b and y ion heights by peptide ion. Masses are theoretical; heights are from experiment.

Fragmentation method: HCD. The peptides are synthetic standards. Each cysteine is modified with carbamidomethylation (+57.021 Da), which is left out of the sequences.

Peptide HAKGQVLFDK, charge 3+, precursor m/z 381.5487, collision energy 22
[
mz:147.113 int:475 y1
mz:209.103 int:70 b2
mz:261.650 int:40 y4++
mz:262.140 int:119 y2
mz:311.177 int:226 b6++
mz:367.719 int:251 b7++
mz:409.208 int:338 y3
mz:441.253 int:131 b8++
mz:498.767 int:999 b9++
mz:503.290 int:309 y9++
mz:522.292 int:687 y4
mz:621.347 int:365 b6
mz:621.361 int:365 y5
]

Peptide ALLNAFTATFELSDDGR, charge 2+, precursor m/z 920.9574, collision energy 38
[
mz:175.119 int:185 y1
mz:185.128 int:363 b2
mz:232.140 int:999 y2
mz:298.213 int:78 b3
mz:347.167 int:466 y3
mz:412.255 int:54 b4
mz:462.194 int:66 y4
mz:483.293 int:104 b5
mz:549.226 int:135 y5
mz:662.310 int:243 y6
mz:791.353 int:117 y7
mz:938.421 int:246 y8
mz:1039.469 int:237 y9
mz:1110.506 int:334 y10
mz:1211.554 int:388 y11
mz:1358.622 int:278 y12
mz:1429.659 int:108 y13
mz:1543.702 int:82 y14
]

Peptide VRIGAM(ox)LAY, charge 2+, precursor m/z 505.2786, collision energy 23
[
mz:182.081 int:598 y1
mz:253.118 int:290 y2
mz:256.177 int:46 b2
mz:322.681 int:330 b6++
mz:366.202 int:39 y3
mz:369.261 int:14 b3
mz:379.223 int:942 b7++
mz:414.742 int:999 b8++
mz:426.282 int:11 b4
mz:497.319 int:32 b5
mz:513.238 int:11 y4
mz:644.355 int:461 b6
mz:754.380 int:50 y7
mz:757.439 int:819 b7
mz:828.476 int:892 b8
mz:910.482 int:10 y8
]

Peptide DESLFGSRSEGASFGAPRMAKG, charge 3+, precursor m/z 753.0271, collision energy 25
[
mz:204.134 int:84 y2
mz:245.077 int:326 b2
mz:330.187 int:79 y6++
mz:332.109 int:374 b3
mz:394.216 int:78 y8++
mz:445.193 int:102 b4
mz:467.750 int:160 y9++
mz:511.266 int:186 y10++
mz:546.785 int:33 y11++
mz:575.295 int:84 y12++
mz:583.260 int:48 b11++
mz:592.261 int:53 b5
mz:618.778 int:77 b12++
mz:659.366 int:290 y6
mz:662.294 int:71 b13++
mz:730.403 int:140 y7
mz:764.339 int:80 b15++
mz:787.424 int:472 y8
mz:804.899 int:87 y16++
mz:833.410 int:710 y17++
mz:906.944 int:999 y18++
mz:934.493 int:162 y9
mz:963.486 int:230 y19++
mz:1007.002 int:415 y20++
mz:1021.525 int:113 y10
mz:1027.473 int:97 b20++
mz:1092.562 int:40 y11
mz:1108.491 int:49 b10
mz:1236.549 int:73 b12
]

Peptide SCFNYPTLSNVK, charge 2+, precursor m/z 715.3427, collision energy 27
[
mz:147.113 int:32 y1
mz:246.181 int:14 y2
mz:248.070 int:374 b2
mz:360.224 int:31 y3
mz:379.724 int:10 y7++
mz:395.138 int:77 b3
mz:447.256 int:106 y4
mz:461.256 int:11 y8++
mz:509.181 int:115 b4
mz:560.340 int:33 y5
mz:591.811 int:17 y10++
mz:661.388 int:40 y6
mz:671.827 int:17 y11++
mz:672.245 int:209 b5
mz:758.441 int:999 y7
mz:769.297 int:4 b6
mz:921.504 int:225 y8
mz:983.429 int:8 b8
mz:1035.547 int:233 y9
mz:1070.461 int:5 b9
mz:1182.615 int:311 y10
mz:1184.504 int:4 b10
mz:1283.573 int:6 b11
]